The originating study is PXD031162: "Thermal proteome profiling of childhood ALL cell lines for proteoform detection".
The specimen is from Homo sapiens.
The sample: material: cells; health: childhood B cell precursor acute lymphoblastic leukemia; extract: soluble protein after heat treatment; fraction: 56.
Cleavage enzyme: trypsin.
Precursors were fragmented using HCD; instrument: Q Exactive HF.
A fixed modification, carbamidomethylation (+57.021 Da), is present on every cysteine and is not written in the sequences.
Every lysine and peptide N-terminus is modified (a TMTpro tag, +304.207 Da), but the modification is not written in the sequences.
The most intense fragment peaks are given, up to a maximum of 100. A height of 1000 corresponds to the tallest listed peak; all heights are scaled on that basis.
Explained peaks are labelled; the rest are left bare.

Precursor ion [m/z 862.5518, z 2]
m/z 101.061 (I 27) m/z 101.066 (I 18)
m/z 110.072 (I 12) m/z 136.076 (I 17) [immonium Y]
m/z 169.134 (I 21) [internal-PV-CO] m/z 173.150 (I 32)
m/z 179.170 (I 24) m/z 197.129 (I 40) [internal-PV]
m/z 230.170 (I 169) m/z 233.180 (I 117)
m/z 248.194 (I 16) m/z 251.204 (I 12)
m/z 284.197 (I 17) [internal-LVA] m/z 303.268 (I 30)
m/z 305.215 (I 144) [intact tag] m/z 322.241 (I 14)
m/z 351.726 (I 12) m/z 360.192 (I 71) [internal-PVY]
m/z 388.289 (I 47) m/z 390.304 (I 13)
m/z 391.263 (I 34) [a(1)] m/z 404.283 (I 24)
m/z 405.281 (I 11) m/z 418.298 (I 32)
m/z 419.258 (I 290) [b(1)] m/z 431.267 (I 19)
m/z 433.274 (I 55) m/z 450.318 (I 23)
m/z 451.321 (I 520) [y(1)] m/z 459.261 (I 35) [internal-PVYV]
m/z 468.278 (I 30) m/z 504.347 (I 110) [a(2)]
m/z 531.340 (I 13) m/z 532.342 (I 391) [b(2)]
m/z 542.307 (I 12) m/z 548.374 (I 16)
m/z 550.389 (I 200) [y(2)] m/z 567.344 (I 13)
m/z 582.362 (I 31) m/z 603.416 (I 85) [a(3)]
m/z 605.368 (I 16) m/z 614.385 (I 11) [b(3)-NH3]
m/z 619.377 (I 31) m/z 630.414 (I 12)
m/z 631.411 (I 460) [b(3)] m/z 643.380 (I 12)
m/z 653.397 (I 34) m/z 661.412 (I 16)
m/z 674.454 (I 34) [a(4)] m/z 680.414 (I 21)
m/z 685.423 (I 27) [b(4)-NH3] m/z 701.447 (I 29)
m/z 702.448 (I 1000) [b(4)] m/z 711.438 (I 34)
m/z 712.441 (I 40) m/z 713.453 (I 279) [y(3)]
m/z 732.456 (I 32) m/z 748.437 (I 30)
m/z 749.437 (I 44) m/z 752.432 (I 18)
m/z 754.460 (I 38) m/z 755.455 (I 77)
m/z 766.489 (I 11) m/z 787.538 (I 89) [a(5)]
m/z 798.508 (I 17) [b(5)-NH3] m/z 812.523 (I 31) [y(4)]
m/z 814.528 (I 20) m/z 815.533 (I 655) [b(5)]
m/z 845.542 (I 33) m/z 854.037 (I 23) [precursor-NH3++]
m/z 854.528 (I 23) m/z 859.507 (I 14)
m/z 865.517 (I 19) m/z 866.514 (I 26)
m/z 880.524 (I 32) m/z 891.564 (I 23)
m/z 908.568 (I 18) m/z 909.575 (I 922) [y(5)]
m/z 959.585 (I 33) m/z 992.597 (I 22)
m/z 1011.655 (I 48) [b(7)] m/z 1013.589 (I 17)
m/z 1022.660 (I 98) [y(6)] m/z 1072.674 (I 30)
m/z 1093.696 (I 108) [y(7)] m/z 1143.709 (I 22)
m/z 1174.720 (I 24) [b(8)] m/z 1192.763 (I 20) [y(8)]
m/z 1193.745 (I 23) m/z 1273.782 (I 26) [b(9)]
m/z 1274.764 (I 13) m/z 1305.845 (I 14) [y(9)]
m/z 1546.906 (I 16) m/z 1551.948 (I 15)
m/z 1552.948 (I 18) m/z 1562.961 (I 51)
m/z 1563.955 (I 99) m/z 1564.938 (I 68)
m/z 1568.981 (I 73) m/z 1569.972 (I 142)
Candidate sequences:
- NLVAIPVYVK (near certain)
Formula: C70[13C]14H140N14[15N]4O19
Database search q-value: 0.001
Observed mass: 1723.089 Da
Peptide ends: one end was not made by the enzyme
Residues whose order the peaks leave open: none